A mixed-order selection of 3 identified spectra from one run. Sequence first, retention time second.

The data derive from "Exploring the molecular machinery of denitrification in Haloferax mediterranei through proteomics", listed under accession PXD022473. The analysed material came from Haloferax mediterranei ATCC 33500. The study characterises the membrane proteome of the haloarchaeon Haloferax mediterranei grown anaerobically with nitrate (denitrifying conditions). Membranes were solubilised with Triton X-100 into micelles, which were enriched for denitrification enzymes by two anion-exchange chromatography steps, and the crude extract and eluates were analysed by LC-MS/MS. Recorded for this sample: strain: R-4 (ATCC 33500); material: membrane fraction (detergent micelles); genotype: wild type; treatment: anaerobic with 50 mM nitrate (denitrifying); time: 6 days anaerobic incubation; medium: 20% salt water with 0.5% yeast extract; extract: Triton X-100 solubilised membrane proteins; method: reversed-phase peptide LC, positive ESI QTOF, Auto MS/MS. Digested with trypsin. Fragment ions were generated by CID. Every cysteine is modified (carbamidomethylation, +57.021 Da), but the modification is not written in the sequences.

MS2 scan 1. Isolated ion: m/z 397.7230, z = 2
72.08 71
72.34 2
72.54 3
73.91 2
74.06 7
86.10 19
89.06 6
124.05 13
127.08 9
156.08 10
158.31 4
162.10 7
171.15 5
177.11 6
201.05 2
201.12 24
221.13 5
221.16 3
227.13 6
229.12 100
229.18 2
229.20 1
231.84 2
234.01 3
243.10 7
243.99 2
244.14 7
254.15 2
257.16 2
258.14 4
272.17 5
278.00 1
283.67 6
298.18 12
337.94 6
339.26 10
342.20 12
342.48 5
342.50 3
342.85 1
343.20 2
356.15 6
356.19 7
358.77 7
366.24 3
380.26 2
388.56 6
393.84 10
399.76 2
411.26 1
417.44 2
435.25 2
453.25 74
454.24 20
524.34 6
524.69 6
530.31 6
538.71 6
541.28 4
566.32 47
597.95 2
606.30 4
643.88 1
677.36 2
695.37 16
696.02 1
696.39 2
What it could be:
- VEIPLSH: 99%
Annotated peaks:
156.08	y1
243.10	y2
356.19	y3
453.25	y4
566.32	y5
283.67	y5²⁺
695.37	y6
229.12	b2
342.20	b3
677.36	y6-H2O
201.12	a2
411.26	int(IPLS)
72.08	immonium V
86.10	immonium L/I
Elution time: 43.9 minutes

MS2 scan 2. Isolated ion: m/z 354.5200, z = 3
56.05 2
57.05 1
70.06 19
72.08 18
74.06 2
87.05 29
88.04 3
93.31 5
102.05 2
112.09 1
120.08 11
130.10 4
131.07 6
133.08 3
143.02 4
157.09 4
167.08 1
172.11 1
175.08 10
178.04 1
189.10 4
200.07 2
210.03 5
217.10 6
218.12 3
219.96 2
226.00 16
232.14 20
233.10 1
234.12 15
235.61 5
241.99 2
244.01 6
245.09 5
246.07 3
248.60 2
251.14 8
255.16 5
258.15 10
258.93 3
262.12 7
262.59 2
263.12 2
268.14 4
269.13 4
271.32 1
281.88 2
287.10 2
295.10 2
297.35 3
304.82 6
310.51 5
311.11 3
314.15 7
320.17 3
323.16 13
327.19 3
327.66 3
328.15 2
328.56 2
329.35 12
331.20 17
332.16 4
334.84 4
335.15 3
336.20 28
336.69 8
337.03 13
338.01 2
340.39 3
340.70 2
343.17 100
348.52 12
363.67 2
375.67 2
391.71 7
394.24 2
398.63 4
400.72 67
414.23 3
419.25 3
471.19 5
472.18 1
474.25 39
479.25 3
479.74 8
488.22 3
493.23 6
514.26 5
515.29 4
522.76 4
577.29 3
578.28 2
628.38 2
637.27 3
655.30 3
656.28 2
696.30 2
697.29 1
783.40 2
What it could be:
- NFERPSVGR: 99%
Annotated peaks:
232.14	y2
331.20	y3
515.29	y5
258.15	y5²⁺
336.20	y6²⁺
400.72	y7²⁺
474.25	y8²⁺
262.12	b2
327.19	y6-H2O²⁺
783.40	y7-NH3
391.71	y7-H2O²⁺
245.09	b2-NH3
314.15	b5-NH3²⁺
87.05	a1
234.12	a2
348.52	precursor-H2O³⁺
70.06	immonium P
72.08	immonium V
120.08	immonium F
Elution time: 25.2 minutes

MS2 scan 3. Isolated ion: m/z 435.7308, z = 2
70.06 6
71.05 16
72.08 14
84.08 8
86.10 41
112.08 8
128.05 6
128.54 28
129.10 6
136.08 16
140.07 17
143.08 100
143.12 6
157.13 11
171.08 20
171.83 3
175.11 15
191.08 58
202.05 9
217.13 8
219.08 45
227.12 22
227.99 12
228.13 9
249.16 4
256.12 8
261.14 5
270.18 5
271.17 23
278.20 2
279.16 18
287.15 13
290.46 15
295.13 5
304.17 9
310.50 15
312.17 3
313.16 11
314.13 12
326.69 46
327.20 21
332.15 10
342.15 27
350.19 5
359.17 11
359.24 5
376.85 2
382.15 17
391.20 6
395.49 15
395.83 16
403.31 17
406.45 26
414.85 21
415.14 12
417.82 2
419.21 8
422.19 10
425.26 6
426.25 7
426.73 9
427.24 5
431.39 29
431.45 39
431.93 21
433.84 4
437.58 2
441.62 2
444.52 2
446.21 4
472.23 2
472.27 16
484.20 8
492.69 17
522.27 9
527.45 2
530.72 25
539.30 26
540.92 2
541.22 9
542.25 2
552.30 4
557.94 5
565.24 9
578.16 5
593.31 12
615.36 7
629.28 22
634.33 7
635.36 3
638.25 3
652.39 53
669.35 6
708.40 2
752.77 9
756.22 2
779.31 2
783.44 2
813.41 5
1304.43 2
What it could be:
- SMLNIHR: 95%
Annotated peaks:
425.26	y3
539.30	y4
652.39	y5
326.69	y5²⁺
783.44	y6
219.08	b2
446.21	b4
522.27	y4-NH3
635.36	y5-NH3
542.25	b5-NH3
191.08	a2
304.17	a3
426.73	precursor-H2O²⁺
86.10	immonium L/I
Elution time: 58.2 minutes